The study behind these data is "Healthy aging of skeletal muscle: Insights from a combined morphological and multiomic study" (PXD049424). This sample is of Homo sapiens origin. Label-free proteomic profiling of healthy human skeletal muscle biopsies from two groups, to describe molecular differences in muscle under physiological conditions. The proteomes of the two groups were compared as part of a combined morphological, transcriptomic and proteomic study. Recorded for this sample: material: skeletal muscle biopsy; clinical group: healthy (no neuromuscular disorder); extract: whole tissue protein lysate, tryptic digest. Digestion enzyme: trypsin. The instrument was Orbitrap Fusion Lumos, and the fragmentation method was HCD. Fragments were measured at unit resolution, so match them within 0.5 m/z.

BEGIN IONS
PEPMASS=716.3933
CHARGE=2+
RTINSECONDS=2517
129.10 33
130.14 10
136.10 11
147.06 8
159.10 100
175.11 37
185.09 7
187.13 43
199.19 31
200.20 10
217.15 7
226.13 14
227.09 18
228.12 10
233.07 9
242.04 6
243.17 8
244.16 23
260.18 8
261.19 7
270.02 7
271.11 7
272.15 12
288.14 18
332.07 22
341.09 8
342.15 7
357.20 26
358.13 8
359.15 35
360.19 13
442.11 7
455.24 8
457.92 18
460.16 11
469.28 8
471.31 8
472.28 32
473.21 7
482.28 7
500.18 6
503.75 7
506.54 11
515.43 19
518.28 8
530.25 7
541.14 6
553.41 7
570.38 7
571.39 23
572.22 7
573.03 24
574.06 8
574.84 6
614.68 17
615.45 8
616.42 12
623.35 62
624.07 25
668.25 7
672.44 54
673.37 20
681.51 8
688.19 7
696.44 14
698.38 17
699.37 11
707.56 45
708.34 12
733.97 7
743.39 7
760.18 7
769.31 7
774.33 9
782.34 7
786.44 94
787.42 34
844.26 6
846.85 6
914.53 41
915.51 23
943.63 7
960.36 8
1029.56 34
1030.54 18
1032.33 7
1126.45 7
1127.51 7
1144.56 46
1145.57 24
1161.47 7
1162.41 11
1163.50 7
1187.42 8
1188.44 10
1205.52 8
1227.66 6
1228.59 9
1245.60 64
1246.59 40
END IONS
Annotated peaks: 159.10 is a2; 175.11 is y1; 187.13 is b2; 260.18 is a3; 288.14 is b3 or y2; 341.09 is y3-H2O; 359.15 is y3; 455.24 is y4-NH3; 457.92 is y8 2+; 472.28 is y4; 473.21 is y4 M+1; 500.18 is b5-H2O; 515.43 is y9 2+; 518.28 is b5; 553.41 is y5-H2O; 571.39 is y5; 572.22 is y5 M+1; 573.03 is y10 2+ or b11 2+; 623.35 is y11 2+; 672.44 is y6; 673.37 is y6 M+1; 707.56 is parent-H2O 2+; 743.39 is b7-NH3; 760.18 is b7; 786.44 is y7; 787.42 is y7 M+1; 844.26 is b8-NH3; 914.53 is y8; 915.51 is y8 M+1; 960.36 is b9; 1029.56 is y9; 1030.54 is y9 M+1; 1144.56 is y10; 1145.57 is y10 M+1; 1227.66 is y11-H2O; 1228.59 is y11-NH3; 1245.60 is y11; 1246.59 is y11 M+1
Suggested sequence: SVTDDKNTVLALR
Assignment confidence: 99%
Mods: none
Molecular formula: C60H106N18O22
Matched intensity: 61%
Backbone bonds with an ion: 10 of 12
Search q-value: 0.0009
From protein: Nebulin (NEB, P20929)
Taxon: Homo sapiens
Observed mass: 1430.772 Da
Specificity: one end was not made by the enzyme